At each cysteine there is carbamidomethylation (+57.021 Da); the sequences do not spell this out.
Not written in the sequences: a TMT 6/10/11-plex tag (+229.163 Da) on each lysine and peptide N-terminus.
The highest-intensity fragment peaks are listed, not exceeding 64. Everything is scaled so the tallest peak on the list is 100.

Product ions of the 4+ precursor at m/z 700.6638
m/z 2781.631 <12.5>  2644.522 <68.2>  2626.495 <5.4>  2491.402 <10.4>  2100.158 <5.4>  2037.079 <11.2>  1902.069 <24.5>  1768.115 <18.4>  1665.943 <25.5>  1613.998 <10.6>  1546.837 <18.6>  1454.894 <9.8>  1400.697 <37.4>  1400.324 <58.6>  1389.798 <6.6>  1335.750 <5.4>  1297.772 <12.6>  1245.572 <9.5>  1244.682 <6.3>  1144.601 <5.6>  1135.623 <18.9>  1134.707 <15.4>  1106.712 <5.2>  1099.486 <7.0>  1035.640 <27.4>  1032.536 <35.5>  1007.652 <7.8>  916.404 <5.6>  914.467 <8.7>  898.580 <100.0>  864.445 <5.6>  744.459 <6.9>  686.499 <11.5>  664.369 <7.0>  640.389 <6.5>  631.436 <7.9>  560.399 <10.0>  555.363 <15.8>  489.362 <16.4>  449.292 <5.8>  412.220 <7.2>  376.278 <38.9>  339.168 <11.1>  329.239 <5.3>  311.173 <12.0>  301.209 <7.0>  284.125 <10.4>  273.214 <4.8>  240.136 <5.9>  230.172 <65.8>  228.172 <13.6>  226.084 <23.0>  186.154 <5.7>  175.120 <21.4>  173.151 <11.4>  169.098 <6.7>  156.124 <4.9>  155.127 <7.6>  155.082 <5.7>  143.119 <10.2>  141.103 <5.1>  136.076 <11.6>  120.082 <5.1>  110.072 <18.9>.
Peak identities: 376.278 [y1], 664.369 [y3], 864.445 [y5], 1032.536 [y7], 1389.798 [y8], 1665.943 [y10], 1902.069 [y12], 329.239 [b1], 686.499 [b2], 898.580 [b4], 1035.640 [b5], 1134.707 [b6], 1297.772 [b7], 1768.115 [b9], 640.389 [b7-18(2+)], 1106.712 [a6], 1400.324 [p(2+)], 240.136 [internal-PAA], 110.072 [H immonium], 136.076 [Y immonium], 230.172 [intact tag]
Sequences that fit:
1) VKPDHVYLKPAAECQK, near certain
Chemical formula: C116[13C]16H215N27[15N]4O32S | Calculated mass: 2798.6288 Da | Error: -1.0 ppm | Matched intensity: 50% | Bond coverage: 11 of 15 | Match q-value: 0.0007 | From protein: Electron transfer flavoprotein-ubiquinone oxidoreductase (fixC, Q0KC07) | Protein positions: 434-449 | Residues the ladder does not order: P3-D4, P10-A11, A12-E13, C14-Q15

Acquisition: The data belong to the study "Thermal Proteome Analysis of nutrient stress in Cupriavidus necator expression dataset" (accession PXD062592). Species of origin: Cupriavidus necator H16. Sample conditions: strain: H16; material: cells. Proteolysis was carried out with trypsin. Mass spectrometer: Q Exactive. Charge deconvolution was applied to those fragments whose charge was readable.